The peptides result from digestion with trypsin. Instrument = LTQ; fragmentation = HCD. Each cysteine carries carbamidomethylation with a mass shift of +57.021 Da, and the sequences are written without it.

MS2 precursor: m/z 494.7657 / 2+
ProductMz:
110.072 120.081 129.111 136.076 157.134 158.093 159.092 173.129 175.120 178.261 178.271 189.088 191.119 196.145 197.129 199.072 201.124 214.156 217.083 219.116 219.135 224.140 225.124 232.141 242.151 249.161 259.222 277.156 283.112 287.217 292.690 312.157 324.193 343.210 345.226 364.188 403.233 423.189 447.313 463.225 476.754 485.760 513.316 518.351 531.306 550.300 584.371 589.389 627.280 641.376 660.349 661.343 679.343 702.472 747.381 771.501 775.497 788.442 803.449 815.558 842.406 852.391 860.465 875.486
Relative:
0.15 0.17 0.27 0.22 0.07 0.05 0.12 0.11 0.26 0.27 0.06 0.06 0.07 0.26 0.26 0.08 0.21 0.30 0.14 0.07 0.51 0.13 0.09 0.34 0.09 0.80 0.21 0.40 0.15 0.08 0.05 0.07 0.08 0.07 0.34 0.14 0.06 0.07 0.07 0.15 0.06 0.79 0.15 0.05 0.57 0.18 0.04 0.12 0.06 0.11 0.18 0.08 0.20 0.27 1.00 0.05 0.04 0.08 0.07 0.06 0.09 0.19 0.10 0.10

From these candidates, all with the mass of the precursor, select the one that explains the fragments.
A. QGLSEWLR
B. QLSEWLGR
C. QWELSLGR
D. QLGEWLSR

Which one? B, QLSEWLGR.

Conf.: 0.99
Assignments: 175.12 y1+ | 232.14 y2+ | 345.23 y3+ | 531.31 y4+ | 660.35 y5+ | 747.38 y6+ | 860.47 y7+ | 242.15 b2+ | 158.09 y1-NH3+ | 224.14 b2-H2O+ | 225.12 b2-NH3+ | 312.16 b3-NH3+ | 627.28 b5-NH3+ | 214.16 a2+ | 485.76 precursor-H2O++ | 159.09 imm(W)